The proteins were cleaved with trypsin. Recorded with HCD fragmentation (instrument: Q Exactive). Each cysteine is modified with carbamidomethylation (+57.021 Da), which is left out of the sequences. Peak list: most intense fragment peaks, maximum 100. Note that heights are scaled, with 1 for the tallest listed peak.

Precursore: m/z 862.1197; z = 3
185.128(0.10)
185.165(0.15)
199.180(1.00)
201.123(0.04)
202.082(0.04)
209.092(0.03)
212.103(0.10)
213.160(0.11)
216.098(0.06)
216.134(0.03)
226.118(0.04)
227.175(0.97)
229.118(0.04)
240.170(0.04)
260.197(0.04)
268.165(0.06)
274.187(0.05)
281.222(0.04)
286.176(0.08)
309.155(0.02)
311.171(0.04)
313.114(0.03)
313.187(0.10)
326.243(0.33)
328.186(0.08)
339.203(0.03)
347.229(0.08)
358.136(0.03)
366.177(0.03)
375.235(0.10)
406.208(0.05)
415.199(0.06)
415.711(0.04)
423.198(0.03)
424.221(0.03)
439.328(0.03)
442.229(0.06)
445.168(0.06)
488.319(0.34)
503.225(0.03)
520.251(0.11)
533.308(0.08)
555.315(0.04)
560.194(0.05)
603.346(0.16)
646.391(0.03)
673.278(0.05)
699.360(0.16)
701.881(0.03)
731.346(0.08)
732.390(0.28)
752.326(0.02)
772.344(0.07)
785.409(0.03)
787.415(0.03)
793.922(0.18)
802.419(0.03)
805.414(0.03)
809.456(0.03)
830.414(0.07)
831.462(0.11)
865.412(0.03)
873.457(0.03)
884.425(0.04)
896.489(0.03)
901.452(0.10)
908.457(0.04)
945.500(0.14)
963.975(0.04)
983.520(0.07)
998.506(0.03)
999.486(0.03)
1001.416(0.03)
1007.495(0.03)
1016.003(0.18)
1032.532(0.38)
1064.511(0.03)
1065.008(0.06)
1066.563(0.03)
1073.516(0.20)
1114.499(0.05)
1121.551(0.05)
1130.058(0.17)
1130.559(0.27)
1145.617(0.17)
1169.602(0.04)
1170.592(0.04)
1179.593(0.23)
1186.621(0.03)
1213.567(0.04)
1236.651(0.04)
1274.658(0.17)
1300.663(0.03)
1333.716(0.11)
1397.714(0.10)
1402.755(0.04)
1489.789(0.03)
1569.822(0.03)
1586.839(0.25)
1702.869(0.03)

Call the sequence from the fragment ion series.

The precursor ion at m/z 862.1197 carries charge 3+, so its neutral mass is 2583.337 Da.

Stepping through the y ions from the C-terminus, beginning from water plus a proton (19.018):
y2 274.187: +255.169 = a mass that would fit R + V
y3 375.235: +101.048 = T
y4 488.319: +113.084 = L/I
y5 603.346: +115.027 = D
y6 732.390: +129.044 = E
y7 831.462: +99.072 = V
y8 945.500: +114.038 = N
y9 1032.532: +87.032 = S
y10 1145.617: +113.085 = L/I
y11 1274.658: +129.041 = E
y12 1402.755: +128.097 = K
y13 1489.789: +87.034 = S
y14 1586.839: +97.050 = P
MH+ - last y ion: 997.51 = an unread stretch

b ladder as read from the N-terminus, with a proton (1.007) as the base:
b2 227.175: +226.168 = a gap consistent with L/I + L/I
b3 326.243: +99.068 = V
b4 439.328: +113.085 = L/I
b? 998.506: +559.178 = an unread stretch

Result: [gap 226.168]VL[gap 559.178]PSKELSNVEDLT[gap 255.169], incomplete where a mass is shown. I and L are not distinguished.

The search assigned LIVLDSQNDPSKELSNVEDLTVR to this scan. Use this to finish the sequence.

226.168 = LI (calculated 226.168)
559.178 = DSQND (calculated 559.187)
255.169 = VR (calculated 255.170)
The peptide's calculated mass is 2583.339 Da.

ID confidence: near certain, 99%
Fragment matches: 274.19 y2 +VR, 375.24 y3 +T, 488.32 y4 +L, 603.35 y5 +D, 732.39 y6 +E, 831.46 y7 +V, 945.50 y8 +N, 1032.53 y9 +S, 1145.62 y10 +L, 1274.66 y11 +E, 1402.76 y12 +K, 701.88 y12^2, 1489.79 y13 +S, 1586.84 y14 +P, 793.92 y14^2, 908.46 y16^2 +ND, 1016.00 y18^2 +SQ, 1073.52 y19^2 +D, 1130.06 y20^2 +L, 1179.59 y21^2 +V, 227.18 b2 +LI, 326.24 b3 +V, 439.33 b4 +L, 998.51 b9, 1569.82 y14-17, 785.41 y14-17^2, 963.98 y17-17^2, 1007.50 y18-17^2, 1064.51 y19-18^2, 1065.01 y19-17^2, 1121.55 y20-17^2, 1170.59 y21-18^2, 199.18 a2, 185.17 IV-28 internal, 201.12 LS internal, 202.08 SN internal, 213.16 IV internal, 216.10 SQ internal, 216.13 SK internal, 229.12 LD internal, 313.19 PSK internal, 328.19 VLD internal, 358.14 QND internal, 442.23 PSKE internal, 445.17 DSQN internal, 555.32 PSKEL internal, 1130.56 y20^2 13C